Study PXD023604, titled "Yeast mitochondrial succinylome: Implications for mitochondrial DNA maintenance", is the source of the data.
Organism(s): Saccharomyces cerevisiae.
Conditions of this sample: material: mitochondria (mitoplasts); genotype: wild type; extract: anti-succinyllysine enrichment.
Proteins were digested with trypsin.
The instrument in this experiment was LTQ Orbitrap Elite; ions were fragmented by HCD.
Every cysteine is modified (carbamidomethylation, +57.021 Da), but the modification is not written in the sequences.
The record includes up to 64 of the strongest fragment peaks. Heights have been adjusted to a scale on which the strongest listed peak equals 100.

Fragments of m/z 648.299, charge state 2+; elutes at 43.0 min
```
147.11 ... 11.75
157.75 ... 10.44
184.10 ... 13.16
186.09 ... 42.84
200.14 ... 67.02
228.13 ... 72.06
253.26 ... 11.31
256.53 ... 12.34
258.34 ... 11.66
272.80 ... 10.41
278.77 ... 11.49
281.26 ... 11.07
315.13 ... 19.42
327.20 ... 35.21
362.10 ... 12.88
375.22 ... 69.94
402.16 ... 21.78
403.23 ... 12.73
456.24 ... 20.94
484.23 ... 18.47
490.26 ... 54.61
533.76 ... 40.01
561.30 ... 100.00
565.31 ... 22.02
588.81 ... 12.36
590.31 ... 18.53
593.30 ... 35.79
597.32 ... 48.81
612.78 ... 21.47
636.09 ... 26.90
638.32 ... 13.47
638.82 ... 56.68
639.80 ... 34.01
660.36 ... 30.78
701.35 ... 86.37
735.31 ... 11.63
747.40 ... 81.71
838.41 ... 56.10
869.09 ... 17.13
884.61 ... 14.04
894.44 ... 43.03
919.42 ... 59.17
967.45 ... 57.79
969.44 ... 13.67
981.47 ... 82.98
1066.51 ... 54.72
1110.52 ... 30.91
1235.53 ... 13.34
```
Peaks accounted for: 561.30: y4; 981.47: y8; 747.40: y6; 490.26: y3; 894.44: y7; 186.09: b2; 1110.52: y9; 660.36: y5; 402.16: b4; 612.78: y10++; 315.13: b3; 403.23: y2; 735.31: b7
Candidates:
1) ANESM[Oxidation]SVASK[Succinyl]R - firm
Modifications: oxidation on M5 and succinylation on K10; Molecular formula: C50H86N16O22S; Calculated monoisotopic mass: 1294.5823 Da; Matched intensity: 34%; Bond coverage: 9 of 10; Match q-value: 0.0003; Protein match: Mitochondrial phosphate carrier protein 2 (PIC2, P40035); Taxon: Saccharomyces cerevisiae; Precursor neutral mass: 1294.583 Da